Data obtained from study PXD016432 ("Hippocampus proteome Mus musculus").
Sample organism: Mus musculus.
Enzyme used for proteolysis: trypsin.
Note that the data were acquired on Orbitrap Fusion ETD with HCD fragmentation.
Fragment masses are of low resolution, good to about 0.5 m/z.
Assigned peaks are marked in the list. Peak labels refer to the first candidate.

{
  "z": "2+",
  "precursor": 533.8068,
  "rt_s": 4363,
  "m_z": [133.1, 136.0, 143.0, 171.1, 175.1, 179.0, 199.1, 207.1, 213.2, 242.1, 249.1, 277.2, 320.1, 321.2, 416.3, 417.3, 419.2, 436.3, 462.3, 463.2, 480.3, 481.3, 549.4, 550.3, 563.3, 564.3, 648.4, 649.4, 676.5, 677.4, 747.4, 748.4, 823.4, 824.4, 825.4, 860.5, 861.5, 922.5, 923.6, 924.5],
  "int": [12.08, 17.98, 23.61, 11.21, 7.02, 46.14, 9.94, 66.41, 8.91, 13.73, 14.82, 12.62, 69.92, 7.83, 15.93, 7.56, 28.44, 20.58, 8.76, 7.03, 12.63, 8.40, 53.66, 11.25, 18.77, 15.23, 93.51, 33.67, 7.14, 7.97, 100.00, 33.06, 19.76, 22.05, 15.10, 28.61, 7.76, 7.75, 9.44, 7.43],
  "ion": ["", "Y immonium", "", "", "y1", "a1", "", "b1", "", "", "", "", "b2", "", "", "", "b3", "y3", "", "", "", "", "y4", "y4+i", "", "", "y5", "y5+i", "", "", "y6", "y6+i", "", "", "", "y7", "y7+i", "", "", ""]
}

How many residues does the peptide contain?
8 residues.

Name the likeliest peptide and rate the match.
(carb)-YLVVLNFR - highly likely

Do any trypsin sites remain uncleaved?
None were missed.

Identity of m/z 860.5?
The ion at m/z 860.5 is y7, corresponding to the last 7 residues (LVVLNFR), charge 1+.

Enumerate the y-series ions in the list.
y1, y3, y4, y5, y6 and y7.

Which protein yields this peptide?
Amino acid transporter heavy chain SLC3A2 (Slc3a2, P10852), residues 456 to 463.